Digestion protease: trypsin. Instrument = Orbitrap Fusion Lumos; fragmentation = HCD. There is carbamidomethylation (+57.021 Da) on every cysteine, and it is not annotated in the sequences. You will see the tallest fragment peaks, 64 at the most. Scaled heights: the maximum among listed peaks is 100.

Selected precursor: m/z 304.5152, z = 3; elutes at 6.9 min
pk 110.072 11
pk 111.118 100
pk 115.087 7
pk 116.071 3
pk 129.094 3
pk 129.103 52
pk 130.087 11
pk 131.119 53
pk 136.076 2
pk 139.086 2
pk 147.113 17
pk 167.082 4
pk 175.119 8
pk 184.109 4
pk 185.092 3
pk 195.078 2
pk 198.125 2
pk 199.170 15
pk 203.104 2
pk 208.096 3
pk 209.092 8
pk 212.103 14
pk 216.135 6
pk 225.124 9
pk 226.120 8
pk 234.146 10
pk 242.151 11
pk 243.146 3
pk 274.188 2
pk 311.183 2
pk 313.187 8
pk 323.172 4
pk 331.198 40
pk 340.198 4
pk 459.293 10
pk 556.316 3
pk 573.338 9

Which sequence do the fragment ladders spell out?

Precursor m/z = 304.5152, charge = 3+, neutral mass = 910.524 Da.

Take water plus a proton (19.018) as the start and read the y series from the C-terminus:
y1 147.113: +128.095 = K
y2 234.146: +87.033 = S
y3 331.198: +97.052 = P
y4 459.293: +128.095 = K
y5 573.338: +114.045 = N
From the final y ion to the whole peptide (MH+): 338.19 = residues not identified by this step

The steps fix <gap 338.19>NKPSK, where a mass stands for residues that they leave open.

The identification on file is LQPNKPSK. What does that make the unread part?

338.19: LQP, 338.195 by calculation
Peptide mass: 910.524 Da (calculated).

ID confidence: high
Marked peaks: {"129.103": "y1-H2O", "331.198": "y3", "147.113": "y1", "242.151": "b2", "130.087": "y1-NH3", "234.146": "y2", "459.293": "y4", "225.124": "b2-NH3", "573.338": "y5", "313.187": "y3-H2O", "216.135": "y2-H2O", "340.198": "int PNK", "556.316": "y5-NH3"}